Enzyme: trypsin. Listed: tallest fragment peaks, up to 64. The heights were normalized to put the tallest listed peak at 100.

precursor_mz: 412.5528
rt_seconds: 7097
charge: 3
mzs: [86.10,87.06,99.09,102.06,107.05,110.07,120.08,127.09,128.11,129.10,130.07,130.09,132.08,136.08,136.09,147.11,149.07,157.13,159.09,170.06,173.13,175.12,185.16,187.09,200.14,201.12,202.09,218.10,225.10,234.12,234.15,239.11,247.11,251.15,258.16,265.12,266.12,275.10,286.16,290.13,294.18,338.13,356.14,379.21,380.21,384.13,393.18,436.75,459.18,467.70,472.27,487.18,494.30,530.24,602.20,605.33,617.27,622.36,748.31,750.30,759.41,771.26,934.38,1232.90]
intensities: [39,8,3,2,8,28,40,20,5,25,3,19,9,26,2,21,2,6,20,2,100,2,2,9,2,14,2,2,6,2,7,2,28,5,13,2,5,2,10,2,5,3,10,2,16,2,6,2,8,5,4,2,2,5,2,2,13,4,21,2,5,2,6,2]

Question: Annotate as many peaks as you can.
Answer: {"y1 +K": 147.11, "y2 +S": 234.15, "y4 +IF": 494.30, "y5 +Q": 622.36, "y6 +H": 759.41, "y6++": 380.21, "y7++ +L": 436.75, "y8++ +A": 472.27, "y1-H2O": 129.10, "y1-NH3": 130.09, "y5-NH3": 605.33, "b2-H2O": 275.10, "a1": 102.06, "a2": 265.12, "internal LHQ": 379.21, "immonium L/I": 86.10, "immonium H": 110.07, "immonium F": 120.08, "immonium Y": 136.08}

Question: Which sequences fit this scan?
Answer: EYALHQIFSK [0.99]
Apparently also in the isolation window: SLVWMSHMDK, 3+, precursor 411.86. Ions: b2 201.12, y3 393.18, y4 530.24, y5 617.27, y6 748.31